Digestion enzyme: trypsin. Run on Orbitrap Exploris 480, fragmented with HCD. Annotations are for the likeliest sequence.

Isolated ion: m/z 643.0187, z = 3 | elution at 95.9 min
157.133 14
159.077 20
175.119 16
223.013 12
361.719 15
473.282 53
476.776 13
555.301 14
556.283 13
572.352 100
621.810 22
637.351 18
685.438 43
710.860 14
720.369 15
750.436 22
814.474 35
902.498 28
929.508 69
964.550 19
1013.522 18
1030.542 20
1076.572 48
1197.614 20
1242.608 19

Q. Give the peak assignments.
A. {"y1+": 175.119, "y4+": 473.282, "y5+": 572.352, "y6+": 685.438, "y7+": 814.474, "y8+": 929.508, "y9+": 1076.572, "b6+": 637.351, "b7+": 750.436, "b11+": 1242.608, "b11++": 621.810}

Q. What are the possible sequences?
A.
- IKHSGNITFDEIVNIAR (confidence 99%)

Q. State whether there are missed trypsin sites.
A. The sequence shows 1: after K2.

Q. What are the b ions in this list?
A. b6, b7 and b11.